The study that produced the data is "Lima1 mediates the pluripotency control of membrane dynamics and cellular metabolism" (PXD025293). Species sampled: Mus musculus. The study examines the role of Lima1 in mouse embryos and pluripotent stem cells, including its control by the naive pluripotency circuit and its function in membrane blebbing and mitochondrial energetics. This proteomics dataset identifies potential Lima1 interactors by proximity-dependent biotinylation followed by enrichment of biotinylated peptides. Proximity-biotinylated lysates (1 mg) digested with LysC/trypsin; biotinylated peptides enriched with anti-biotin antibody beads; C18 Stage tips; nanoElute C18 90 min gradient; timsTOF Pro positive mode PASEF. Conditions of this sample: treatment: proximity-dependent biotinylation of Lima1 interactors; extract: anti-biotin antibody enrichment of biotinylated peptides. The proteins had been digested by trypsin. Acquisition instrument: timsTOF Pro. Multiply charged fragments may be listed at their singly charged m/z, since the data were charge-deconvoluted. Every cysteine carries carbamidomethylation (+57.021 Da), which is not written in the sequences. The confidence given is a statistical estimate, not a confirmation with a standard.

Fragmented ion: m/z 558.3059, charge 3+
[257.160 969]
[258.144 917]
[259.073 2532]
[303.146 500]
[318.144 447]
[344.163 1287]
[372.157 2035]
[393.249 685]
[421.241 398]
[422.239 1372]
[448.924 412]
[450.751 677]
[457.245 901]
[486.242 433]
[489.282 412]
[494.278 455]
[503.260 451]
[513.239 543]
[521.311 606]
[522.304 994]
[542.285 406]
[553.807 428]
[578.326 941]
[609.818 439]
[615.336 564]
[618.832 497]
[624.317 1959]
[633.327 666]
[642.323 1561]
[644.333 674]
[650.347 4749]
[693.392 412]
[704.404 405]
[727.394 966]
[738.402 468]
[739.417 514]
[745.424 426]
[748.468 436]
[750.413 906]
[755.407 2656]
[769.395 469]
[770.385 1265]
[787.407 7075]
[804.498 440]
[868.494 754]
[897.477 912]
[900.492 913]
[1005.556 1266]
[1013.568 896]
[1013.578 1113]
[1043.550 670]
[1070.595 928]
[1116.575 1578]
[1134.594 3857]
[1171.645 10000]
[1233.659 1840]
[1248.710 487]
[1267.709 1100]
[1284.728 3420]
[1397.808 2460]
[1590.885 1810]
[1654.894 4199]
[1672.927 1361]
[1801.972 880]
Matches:
1. QM(+15.99)LIGTILHEVFQK (confidence 99%)
Modifications: oxidation on M2
Calculated monoisotopic mass: 1671.9018 Da
Precursor error: -3.5 ppm
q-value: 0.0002
Source protein: DNA replication ATP-dependent helicase/nuclease DNA2 (Dna2, Q6ZQJ5)
Residues: 156-169
Stretches of unproven order: Q1-M2, G5-T6, F12-K14
Fragment matches:
[257.160 969] <y2-H2O>
[258.144 917] <y2-NH3>
[259.073 2532] <b2-NH3>
[303.146 500] <?>
[318.144 447] <?>
[344.163 1287] <?>
[372.157 2035] <b3-NH3>
[393.249 685] <?>
[421.241 398] <?>
[422.239 1372] <y3>
[448.924 412] <?>
[450.751 677] <y7²⁺>
[457.245 901] <?>
[486.242 433] <?>
[489.282 412] <?>
[494.278 455] <?>
[503.260 451] <?>
[513.239 543] <?>
[521.311 606] <y4>
[522.304 994] <?>
[542.285 406] <?>
[553.807 428] <?>
[578.326 941] <?>
[609.818 439] <?>
[615.336 564] <?>
[618.832 497] <?>
[624.317 1959] <?>
[633.327 666] <y5-NH3>
[642.323 1561] <b6-H2O>
[644.333 674] <?>
[650.347 4749] <y5>
[693.392 412] <?>
[704.404 405] <?>
[727.394 966] <?>
[738.402 468] <?>
[739.417 514] <?>
[745.424 426] <?>
[748.468 436] <?>
[750.413 906] <?>
[755.407 2656] <b7-H2O>
[769.395 469] <y6-H2O>
[770.385 1265] <y6-NH3>
[787.407 7075] <y6>
[804.498 440] <?>
[868.494 754] <b8-H2O>
[897.477 912] <?>
[900.492 913] <y7>
[1005.556 1266] <b9-H2O>
[1013.568 896] <?>
[1013.578 1113] <y8>
[1043.550 670] <?>
[1070.595 928] <?>
[1116.575 1578] <?>
[1134.594 3857] <b10-H2O>
[1171.645 10000] <y10>
[1233.659 1840] <b11-H2O>
[1248.710 487] <?>
[1267.709 1100] <y11-NH3>
[1284.728 3420] <y11>
[1397.808 2460] <y12>
[1590.885 1810] <?>
[1654.894 4199] <?>
[1672.927 1361] <?>
[1801.972 880] <?>